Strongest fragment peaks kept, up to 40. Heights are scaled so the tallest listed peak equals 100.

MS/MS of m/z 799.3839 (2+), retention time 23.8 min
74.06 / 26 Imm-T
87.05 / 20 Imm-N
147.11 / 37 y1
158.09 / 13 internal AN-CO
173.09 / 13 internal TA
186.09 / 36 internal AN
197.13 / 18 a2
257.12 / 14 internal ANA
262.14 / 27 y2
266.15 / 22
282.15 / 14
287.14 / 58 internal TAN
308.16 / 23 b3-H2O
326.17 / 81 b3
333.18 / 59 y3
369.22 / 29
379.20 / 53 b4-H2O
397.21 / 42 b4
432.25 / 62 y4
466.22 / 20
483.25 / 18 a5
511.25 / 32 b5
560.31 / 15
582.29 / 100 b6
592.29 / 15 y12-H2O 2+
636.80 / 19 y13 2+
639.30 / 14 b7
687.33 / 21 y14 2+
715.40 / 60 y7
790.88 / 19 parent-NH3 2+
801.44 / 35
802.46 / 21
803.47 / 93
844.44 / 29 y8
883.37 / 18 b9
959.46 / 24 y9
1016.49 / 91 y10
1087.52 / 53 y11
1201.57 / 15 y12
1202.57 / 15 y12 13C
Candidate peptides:
* (-17.03)-QITANAGDEPSVVADK, probability 0.99
PTMs: cyclisation to pyroglutamate on the N-terminus
Chemical formula: C67H108N18O27
Matched intensity: 82%
Bond coverage: 12 of 15
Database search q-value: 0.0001
From protein: Chaperonin GroEL (groL, A0ABR6V974)
Protein's organism: Pseudomonas taiwanensis
Measured neutral mass: 1596.753 Da
Order not fixed by the main ion series: Q1-I2, P10-V12

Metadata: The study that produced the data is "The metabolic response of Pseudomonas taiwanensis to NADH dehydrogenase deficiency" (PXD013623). Sample organism: Pseudomonas taiwanensis. Sample details: strain: VLB120; material: cells. Proteins were subjected to digestion with trypsin. Tandem mass spectra were obtained on 6550 iFunnel Q-TOF LC/MS.